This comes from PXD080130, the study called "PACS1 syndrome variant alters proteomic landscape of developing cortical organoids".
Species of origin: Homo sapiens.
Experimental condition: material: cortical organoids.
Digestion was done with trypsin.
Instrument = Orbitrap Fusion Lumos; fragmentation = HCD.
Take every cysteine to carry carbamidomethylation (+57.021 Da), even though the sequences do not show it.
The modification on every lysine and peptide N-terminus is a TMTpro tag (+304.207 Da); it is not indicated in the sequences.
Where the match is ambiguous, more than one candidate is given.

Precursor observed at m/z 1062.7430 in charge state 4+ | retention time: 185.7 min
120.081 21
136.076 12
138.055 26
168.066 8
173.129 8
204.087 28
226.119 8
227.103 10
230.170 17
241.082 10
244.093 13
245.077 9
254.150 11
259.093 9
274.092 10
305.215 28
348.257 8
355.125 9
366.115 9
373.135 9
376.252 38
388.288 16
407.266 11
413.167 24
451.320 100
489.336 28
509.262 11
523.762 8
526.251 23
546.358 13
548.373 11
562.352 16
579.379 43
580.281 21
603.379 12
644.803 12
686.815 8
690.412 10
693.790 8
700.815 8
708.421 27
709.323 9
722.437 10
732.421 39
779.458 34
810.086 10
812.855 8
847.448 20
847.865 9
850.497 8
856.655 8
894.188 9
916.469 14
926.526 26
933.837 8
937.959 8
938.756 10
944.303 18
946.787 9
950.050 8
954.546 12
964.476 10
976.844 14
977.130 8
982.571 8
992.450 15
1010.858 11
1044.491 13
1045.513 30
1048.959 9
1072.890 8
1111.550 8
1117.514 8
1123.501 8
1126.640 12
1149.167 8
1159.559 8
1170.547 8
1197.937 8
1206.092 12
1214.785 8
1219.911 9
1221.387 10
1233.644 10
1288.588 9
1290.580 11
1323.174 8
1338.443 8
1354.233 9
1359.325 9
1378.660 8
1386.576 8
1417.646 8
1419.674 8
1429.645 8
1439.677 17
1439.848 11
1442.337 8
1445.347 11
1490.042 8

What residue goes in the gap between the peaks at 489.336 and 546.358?
They sit 57.022 apart, and that matches glycine (G) (residue mass 57.021).

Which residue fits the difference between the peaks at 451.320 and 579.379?
The interval measures 128.059 and matches glutamine (Q), residue mass 128.059.

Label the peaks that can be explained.
451.32 → y1
579.38 → y2
708.42 → y3
779.46 → y4
926.53 → y5
1126.64 → y7
376.25 → b1
489.34 → b2
546.36 → b3
603.38 → b4
732.42 → b5
847.45 → b6
1386.58 → b10
562.35 → y2-NH3
690.41 → y3-H2O
916.47 → b7-H3PO4
1045.51 → b8-H3PO4
1159.56 → b9-H3PO4
1288.59 → b10-H3PO4
1417.65 → b11-H3PO4
348.26 → a1
244.09 → int(GGE)
355.13 → int(ENE-H2O)
366.12 → int(AM[Oxidation]M[Oxidation])
373.14 → int(ENE)
120.08 → Imm-F
305.22 → cleaved tag

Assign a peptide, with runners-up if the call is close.
* ALGGEDS[Phospho]ENEEELGDEAM[Oxidation]M[Oxidation]ALDQSLASLFAEQK, 99%

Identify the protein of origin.
Myb-binding protein 1A (MYBBP1A, Q9BQG0), residues 769 to 801.